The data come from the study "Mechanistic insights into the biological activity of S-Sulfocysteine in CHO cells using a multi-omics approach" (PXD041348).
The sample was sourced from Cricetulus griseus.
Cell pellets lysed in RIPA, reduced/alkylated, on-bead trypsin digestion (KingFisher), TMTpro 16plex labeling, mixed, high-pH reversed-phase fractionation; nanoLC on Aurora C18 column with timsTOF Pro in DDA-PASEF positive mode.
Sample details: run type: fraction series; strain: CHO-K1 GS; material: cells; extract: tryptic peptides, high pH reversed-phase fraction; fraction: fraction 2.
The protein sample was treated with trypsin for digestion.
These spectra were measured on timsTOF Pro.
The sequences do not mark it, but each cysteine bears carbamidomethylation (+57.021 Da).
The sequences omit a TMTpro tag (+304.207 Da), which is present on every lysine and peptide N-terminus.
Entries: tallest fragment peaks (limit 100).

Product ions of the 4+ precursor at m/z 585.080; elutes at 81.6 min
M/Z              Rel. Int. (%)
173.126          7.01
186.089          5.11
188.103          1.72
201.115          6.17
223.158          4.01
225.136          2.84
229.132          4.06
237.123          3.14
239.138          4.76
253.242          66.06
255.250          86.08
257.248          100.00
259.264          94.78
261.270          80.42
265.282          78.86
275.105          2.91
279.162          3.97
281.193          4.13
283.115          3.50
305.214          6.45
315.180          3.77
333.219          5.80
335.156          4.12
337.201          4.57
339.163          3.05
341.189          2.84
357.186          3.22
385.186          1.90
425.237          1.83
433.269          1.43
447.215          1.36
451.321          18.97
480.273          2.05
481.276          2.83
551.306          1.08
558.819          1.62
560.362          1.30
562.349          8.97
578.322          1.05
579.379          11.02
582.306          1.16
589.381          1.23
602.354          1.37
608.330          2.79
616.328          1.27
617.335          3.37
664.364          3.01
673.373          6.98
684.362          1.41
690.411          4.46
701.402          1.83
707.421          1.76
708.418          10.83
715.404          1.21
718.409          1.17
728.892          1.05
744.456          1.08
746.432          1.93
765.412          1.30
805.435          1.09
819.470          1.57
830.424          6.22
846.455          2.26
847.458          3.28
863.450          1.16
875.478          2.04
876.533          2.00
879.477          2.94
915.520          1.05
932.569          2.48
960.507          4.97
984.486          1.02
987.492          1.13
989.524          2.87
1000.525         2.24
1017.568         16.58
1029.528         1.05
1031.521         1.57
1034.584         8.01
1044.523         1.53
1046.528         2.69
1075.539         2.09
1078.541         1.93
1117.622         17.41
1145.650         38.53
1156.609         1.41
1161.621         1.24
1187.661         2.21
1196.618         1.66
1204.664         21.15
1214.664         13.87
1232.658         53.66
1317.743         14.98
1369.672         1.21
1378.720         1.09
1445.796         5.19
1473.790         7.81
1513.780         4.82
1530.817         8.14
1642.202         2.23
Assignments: 451.321 = y1 +K | 579.379 = y2 +Q | 708.418 = y3 +E | 433.269 = b1 +Q | 589.381 = b2 +R | 718.409 = b3 +E | 847.458 = b4 +E | 1017.568 = b6 +LG | 1232.658 = b8 +QS | 673.373 = b9^2 +L | 1473.790 = b10 +Q | 1530.817 = b11 +G | 562.349 = y2-NH3 | 701.402 = b3-NH3 | 830.424 = b4-NH3 | 1000.525 = b6-NH3 | 1214.664 = b8-H2O | 608.330 = b8-NH3^2 | 664.364 = b9-H2O^2 | 728.892 = b10-NH3^2 | 1513.780 = b11-NH3 | 690.411 = a3 | 1204.664 = a8 | 1445.796 = a10 | 305.214 = cleaved tag
Proposed peptide: QREELGQSLQGVEQK (high)
Formula: C87[13C]14H171N25[15N]4O33
Calculated mass: 2336.2945 Da
Explained intensity: 23%
Backbone bonds with an ion: 12 of 14
Taxon: Cricetulus griseus
Observed mass: 2336.291 Da